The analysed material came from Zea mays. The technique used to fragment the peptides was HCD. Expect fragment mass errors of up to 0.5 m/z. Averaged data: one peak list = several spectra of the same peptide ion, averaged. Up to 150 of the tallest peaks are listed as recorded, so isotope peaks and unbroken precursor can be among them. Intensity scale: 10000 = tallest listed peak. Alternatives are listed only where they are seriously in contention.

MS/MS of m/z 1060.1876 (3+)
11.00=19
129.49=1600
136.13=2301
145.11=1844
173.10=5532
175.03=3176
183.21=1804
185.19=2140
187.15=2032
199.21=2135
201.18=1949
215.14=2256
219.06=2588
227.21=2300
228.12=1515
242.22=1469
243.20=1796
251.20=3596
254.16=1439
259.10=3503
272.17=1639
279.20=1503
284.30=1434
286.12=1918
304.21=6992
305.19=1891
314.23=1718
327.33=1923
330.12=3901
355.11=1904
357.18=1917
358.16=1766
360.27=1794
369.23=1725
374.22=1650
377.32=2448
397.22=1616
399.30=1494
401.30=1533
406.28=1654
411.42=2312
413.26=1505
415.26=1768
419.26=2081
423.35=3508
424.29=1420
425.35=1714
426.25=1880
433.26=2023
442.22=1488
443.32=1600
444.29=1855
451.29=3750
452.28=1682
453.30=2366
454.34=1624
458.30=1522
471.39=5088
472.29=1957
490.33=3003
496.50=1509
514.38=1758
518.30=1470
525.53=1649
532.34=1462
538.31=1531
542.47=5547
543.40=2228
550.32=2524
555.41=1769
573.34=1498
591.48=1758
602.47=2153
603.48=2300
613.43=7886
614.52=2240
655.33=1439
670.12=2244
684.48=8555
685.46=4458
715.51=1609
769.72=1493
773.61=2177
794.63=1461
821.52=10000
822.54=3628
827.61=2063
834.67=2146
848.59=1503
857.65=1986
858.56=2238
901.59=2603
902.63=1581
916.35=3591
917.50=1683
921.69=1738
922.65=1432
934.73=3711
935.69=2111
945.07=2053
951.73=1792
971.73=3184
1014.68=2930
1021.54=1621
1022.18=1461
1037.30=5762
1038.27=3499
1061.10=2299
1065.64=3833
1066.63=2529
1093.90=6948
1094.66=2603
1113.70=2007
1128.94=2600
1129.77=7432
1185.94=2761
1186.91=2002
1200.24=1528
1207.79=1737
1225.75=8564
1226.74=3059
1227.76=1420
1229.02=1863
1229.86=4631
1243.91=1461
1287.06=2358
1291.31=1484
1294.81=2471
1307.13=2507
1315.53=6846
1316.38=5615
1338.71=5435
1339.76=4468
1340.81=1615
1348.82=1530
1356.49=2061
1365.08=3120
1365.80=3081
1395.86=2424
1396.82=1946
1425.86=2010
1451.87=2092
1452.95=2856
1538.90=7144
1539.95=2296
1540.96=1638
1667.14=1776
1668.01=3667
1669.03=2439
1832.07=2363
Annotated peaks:
  175.03 y1
  471.39 y5
  542.47 y6
  613.43 y7
  684.48 y8
  821.52 y9
  411.42 y9²⁺
  934.73 y10
  1065.64 y11
  1225.75 y12
  1338.71 y13
  670.12 y13²⁺
  1451.87 y14
  1538.90 y15
  1668.01 y16
  834.67 y16²⁺
  916.35 y17²⁺
  1037.30 y19²⁺
  1093.90 y20²⁺
  1185.94 y22²⁺
  1287.06 y24²⁺
  1315.53 y25²⁺
  1365.08 y26²⁺
  173.10 b2
  304.21 b3
  451.29 b4
  550.32 b5
  1348.82 b13
  433.26 b4-H2O
  532.34 b5-H2O
  145.11 a2
  423.35 a4
  136.13 imm Y
  472.29 y5+i
  543.40 y6+i
  614.52 y7+i
  685.46 y8+i
  822.54 y9+i
  935.69 y10+i
  1066.63 y11+i
  1226.74 y12+i
  1339.76 y13+i
  1539.95 y15+i
  1669.03 y16+i
Top candidate: TAMFVGDSLALNQYESLLC[Carbamidomethyl]MLHAAAGPAAR
Estimated confidence: firm
Calculated mass: 3177.5409 Da
Matched intensity: 45%
Bond coverage: 22 of 29